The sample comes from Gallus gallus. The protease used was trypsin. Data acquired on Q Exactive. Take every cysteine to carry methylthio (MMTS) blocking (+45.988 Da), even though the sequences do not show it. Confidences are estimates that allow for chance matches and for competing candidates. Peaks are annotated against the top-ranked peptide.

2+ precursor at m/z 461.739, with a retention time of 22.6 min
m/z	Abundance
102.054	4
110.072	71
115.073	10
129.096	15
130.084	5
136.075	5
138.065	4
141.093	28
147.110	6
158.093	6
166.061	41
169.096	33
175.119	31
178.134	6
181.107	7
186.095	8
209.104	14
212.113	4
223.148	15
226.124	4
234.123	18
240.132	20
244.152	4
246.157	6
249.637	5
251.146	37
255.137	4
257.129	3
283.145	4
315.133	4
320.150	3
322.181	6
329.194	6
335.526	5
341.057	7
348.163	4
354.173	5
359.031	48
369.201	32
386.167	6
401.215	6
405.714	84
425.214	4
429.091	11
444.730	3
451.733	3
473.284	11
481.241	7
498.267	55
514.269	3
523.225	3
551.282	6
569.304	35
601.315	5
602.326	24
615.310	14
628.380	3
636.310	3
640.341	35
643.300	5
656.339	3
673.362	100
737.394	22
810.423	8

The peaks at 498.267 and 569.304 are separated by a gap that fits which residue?
That is a gap of 71.037, so it matches alanine (A) (residue mass 71.037).

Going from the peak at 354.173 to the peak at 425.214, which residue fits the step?
With a residue mass of 71.037, alanine (A) matches the gap of 71.041.

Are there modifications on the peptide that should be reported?
Modifications to report: none.

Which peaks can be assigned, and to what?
[(175.12, "y1"), (401.22, "y3"), (498.27, "y4"), (569.30, "y5"), (640.34, "y6"), (737.39, "y7"), (369.20, "y7^2"), (354.17, "b5"), (425.21, "b6"), (481.24, "y4-NH3"), (601.32, "b8-H2O"), (158.09, "a3"), (240.13, "internal-APA"), (102.05, "imm. E")]

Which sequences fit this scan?
1. GGAPAAPPER (confidence 0.99)

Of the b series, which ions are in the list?
b5 and b6.

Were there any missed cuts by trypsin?
No missed cleavages.

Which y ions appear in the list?
y1, y3, y4, y5, y6 and y7.